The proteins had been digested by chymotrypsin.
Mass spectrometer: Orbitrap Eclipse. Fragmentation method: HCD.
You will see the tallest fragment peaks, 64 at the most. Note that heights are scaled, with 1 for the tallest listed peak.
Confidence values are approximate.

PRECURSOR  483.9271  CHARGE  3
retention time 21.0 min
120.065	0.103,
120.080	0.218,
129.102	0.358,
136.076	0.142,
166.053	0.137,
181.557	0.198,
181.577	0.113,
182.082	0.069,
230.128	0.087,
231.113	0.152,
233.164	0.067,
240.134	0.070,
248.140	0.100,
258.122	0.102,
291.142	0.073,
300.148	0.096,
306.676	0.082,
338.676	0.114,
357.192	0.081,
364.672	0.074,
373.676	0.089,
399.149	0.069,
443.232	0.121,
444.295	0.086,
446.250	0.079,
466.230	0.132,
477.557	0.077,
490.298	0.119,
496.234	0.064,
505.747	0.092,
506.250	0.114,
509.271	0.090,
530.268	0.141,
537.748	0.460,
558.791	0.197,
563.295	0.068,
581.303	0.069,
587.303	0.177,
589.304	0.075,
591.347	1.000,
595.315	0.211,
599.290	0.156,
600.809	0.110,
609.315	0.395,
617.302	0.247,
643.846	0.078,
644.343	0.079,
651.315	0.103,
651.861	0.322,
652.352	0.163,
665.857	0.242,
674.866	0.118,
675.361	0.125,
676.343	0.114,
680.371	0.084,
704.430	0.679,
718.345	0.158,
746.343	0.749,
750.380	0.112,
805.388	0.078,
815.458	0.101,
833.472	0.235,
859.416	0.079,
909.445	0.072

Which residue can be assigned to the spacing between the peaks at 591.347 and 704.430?
Taking the difference yields 113.083, in agreement with leucine or isoleucine (L/I), residue mass 113.084.

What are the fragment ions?
120.07 is y1 | 490.30 is y4 | 591.35 is y5 | 704.43 is y6 | 833.47 is y7 | 674.87 is y12(2+) | 443.23 is b4 | 530.27 is b5 | 617.30 is b6 | 746.34 is b7 | 373.68 is b7(2+) | 558.79 is b10(2+) | 609.32 is b11(2+) | 665.86 is b12(2+) | 815.46 is y7-H2O | 599.29 is b6-H2O | 300.15 is b6-H2O(2+) | 364.67 is b7-H2O(2+) | 589.30 is a6 | 718.35 is a7

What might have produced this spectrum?
TGRQSSEITRTIT [near certain, 99%]

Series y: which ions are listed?
y1, y4, y5, y6, y7 and y12.

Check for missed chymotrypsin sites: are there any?
Zero.

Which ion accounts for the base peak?
The identity of the m/z 591.347 peak is y5: the last 5 residues (TRTIT), charge 1+.